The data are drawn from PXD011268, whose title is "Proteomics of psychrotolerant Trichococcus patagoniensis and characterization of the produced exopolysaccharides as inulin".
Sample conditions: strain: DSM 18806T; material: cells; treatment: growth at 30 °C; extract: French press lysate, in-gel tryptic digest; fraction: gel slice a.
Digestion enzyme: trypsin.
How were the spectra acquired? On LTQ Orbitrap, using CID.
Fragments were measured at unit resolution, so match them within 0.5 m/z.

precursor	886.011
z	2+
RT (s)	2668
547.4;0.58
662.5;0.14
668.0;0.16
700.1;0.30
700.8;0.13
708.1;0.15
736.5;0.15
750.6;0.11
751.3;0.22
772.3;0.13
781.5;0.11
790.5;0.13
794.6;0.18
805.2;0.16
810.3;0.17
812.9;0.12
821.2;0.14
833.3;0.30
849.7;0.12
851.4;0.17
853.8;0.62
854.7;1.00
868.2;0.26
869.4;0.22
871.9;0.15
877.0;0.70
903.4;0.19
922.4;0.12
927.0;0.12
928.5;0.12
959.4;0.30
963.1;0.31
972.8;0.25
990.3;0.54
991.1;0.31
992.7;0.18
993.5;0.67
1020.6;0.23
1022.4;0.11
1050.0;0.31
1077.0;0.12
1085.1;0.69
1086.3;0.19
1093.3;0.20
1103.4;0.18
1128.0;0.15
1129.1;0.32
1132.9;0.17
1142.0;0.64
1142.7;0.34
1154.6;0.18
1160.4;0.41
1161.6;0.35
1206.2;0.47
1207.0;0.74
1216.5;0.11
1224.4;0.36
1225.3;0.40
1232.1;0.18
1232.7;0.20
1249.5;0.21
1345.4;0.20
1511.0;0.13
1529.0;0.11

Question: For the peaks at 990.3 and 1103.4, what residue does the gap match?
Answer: gap=113.1; residue=leucine or isoleucine (L/I); residue mass=113.1

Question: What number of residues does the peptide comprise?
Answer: Number of residues: 17.

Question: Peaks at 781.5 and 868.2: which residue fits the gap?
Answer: The gap comes to 86.7. The residue that fits is serine (S), residue mass 87.0.

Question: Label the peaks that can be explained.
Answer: [(547.4, "y5"), (668.0, "b7"), (708.1, "y14^2"), (772.3, "y7-H2O"), (781.5, "b8"), (821.2, "y16^2"), (868.2, "b9"), (877.0, "prec-H2O^2"), (903.4, "y8"), (990.3, "y9"), (1103.4, "y10"), (1160.4, "y11"), (1161.6, "y11 isotope"), (1224.4, "b12")]

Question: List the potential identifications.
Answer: ELLALAGLSLKDVGTDR
How sure: 0.99
Runners-up: none

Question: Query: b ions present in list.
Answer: b7, b8, b9 and b12.

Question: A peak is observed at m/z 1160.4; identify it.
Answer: Ion y11 is the peak at m/z 1160.4: the last 11 residues (GLSLKDVGTDR), charge 1+.

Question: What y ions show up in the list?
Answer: y5, y8, y9, y10, y11, y14 and y16.

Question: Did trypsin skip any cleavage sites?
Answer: The number of missed sites is 1: after K11.